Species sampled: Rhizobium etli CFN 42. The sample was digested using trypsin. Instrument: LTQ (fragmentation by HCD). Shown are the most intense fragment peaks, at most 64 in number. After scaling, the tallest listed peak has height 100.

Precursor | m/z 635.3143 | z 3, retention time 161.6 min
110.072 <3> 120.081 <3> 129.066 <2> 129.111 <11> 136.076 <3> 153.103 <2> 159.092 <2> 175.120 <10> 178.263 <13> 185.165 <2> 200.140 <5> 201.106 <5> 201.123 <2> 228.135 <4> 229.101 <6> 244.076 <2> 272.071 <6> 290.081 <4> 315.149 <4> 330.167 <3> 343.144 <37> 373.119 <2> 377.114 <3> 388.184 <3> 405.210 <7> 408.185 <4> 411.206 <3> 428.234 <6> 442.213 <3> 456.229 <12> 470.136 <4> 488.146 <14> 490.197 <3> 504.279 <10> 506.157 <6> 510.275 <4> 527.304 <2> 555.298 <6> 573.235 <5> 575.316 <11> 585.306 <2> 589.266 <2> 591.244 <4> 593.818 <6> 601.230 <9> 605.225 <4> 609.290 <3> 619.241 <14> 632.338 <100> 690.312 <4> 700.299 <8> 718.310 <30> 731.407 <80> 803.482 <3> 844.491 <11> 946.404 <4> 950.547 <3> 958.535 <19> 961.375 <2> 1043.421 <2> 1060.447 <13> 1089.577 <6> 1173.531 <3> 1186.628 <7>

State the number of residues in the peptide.
The peptide is 17 residues long.

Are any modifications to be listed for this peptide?
Yes (carbamidomethylation on C2).

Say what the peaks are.
y1 +R = 175.120, y3 +TE = 405.210, y4 +V = 504.279, y5 +A = 575.316, y6 +G = 632.338, y7 +V = 731.407, y8 +I = 844.491, y9 +N = 958.535, y10 +M = 1089.577, y11 +P = 1186.628, y11^2 = 593.818, b2 +EC(cam) = 290.081, b4 +TD = 506.157, b5 +I = 619.241, b6 +V = 718.310, b8 +PM = 946.404, b9 +N = 1060.447, b10 +I = 1173.531, y3-NH3 = 388.184, y11-NH3^2 = 585.306, b2-H2O = 272.071, b3-H2O = 373.119, b4-H2O = 488.146, b5-H2O = 601.230, b6-H2O = 700.299, b9-NH3 = 1043.421, a5 = 591.244, a6 = 690.312, internal GA = 129.066, internal NI-CO = 200.140, internal PM-CO = 201.106, internal VT = 201.123, internal NI = 228.135, internal PM = 229.101, internal TDI = 330.167, internal PMN = 343.144, internal C(cam)TD = 377.114, internal VPMN = 442.213, internal PMNI = 456.229, internal C(cam)TDI = 490.197, internal PMNIV = 555.298

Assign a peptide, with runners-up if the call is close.
EC(cam)TDIVPMNIVGAVTER
Match probability: 0.99